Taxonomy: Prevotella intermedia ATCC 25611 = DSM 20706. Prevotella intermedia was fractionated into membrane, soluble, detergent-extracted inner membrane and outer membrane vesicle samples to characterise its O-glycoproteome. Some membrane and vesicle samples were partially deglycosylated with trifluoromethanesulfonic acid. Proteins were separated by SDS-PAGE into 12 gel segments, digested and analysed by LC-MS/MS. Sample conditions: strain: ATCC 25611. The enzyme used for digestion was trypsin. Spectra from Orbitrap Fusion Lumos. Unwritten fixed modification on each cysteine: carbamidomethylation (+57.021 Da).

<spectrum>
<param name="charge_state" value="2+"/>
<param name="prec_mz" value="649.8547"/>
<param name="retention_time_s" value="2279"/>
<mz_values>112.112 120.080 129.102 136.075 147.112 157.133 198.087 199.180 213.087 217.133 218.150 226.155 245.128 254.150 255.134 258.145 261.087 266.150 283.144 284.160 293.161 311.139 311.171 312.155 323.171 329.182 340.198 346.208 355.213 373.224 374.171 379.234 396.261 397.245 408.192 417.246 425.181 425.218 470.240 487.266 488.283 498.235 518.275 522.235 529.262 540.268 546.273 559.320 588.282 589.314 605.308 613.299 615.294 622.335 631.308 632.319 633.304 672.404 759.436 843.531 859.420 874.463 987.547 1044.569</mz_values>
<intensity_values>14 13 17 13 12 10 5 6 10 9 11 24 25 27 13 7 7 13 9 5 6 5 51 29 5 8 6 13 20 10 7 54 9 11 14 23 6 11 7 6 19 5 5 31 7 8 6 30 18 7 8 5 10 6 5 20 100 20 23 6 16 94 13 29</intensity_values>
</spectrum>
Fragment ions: 147.112 y1, 218.150 y2, 346.208 y3, 417.246 y4, 488.283 y5, 559.320 y6, 672.404 y7, 759.436 y8, 129.102 y1-18, 329.182 y3-17
Peptide matches: {"[Formyl]-LNGLNSIAAAQAK": "85%", "something else": "15%"}
Mods: formylation on the N-terminus
Calculated mass: 1297.6990 Da
Precursor mass error: -3.2 ppm
Share of listed intensity explained: 17%
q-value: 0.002
Precursor neutral mass: 1297.695 Da